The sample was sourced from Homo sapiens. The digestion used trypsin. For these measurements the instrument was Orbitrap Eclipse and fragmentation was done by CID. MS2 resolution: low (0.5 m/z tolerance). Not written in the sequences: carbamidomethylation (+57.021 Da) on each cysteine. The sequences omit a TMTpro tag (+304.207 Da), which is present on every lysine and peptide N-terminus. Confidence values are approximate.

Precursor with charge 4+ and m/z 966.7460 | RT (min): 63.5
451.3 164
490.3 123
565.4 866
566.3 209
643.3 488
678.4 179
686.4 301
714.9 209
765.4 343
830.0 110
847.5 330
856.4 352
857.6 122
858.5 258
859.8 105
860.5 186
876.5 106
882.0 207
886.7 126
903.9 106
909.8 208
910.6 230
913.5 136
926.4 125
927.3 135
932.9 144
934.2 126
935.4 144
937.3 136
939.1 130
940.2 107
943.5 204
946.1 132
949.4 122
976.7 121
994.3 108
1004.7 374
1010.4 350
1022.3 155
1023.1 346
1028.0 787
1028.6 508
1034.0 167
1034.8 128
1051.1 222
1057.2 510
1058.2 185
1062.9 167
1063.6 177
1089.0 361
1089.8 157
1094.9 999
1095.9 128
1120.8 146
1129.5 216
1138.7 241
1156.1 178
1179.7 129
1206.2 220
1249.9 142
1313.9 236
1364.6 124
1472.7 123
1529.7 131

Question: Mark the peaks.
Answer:
y2	565.4
y24+++	1057.2
y23+++	1028.6
y4	765.4
b18++	1313.9
b16++	1206.2
y2 isotope	566.3
y3	678.4
y1	451.3
y8-NH3	1120.8
b17++	1249.9
b19++	1364.6
y13++	994.3

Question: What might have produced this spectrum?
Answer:
1. FQDSEFSSSQGEDEKTSQTSLTASINK: near certain, 99%

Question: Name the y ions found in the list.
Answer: y1, y2, y3, y4, y13, y23 and y24.

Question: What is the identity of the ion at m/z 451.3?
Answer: That's y1 at m/z 451.3, in other words the last residue (K), charge 1+.

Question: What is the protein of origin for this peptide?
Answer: Soluble lamin-associated protein of 75 kDa (FAM169A, Q9Y6X4), residues 342 to 368.

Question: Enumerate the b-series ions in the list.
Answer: b16, b17, b18 and b19.